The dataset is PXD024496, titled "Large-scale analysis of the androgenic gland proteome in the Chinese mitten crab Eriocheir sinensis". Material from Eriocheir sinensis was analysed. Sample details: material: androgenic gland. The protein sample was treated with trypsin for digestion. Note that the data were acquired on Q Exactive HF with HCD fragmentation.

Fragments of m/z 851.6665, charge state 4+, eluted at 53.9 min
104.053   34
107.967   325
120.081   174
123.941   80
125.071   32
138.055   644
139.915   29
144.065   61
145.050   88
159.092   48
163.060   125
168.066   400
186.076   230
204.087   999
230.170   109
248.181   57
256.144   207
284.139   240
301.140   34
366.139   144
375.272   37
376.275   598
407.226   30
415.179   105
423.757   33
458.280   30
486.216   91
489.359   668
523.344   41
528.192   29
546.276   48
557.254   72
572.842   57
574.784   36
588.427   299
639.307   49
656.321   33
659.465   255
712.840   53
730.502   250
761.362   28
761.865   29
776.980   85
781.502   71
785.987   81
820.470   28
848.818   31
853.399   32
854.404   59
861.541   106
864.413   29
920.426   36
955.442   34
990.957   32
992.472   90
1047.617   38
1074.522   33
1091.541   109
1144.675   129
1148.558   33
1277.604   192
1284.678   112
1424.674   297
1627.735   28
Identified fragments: nothing assigned
Assignment: no reliable match
Neutral mass: 3402.637 Da